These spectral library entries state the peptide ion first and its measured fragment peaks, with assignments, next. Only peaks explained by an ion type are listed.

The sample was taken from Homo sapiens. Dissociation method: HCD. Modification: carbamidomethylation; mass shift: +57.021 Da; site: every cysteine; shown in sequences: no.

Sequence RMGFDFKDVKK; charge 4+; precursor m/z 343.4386
112.088 4 R-NH3 immonium
120.082 100 F immonium
129.103 81 y1-H2O
130.088 17 y1-NH3
147.114 21 y1
177.104 11 internal-GF-CO
179.130 2 y3-NH3++
187.643 68 y3++
205.099 3 internal-GF
228.173 3 internal-VK
235.110 16 internal-FD-CO
244.131 4 internal-KD
255.495 4 y6+++
257.200 8 y2-H2O
258.183 6 y2-NH3
260.155 5 a2
263.104 3 internal-FD
275.210 32 y2
276.173 6 internal-FK
288.151 12 b2
300.693 3 y5-NH3++
309.204 5 y5++
317.178 14 a3
320.127 3 internal-GFD
345.173 63 b3
374.280 7 y3
382.740 16 y6++
391.201 14 internal-DFK
440.254 12 y7++
464.247 11 a4
471.296 6 y4-H2O
489.307 13 y4
490.227 6 b8-H2O++
492.242 15 b4
499.236 32 b8++
506.229 8 internal-DFKD
542.300 3 y9++
590.242 5 b5-NH3
607.271 53 b5
617.404 10 y5
726.343 3 a6
754.341 13 b6
764.472 4 y6
ID confidence: 0.99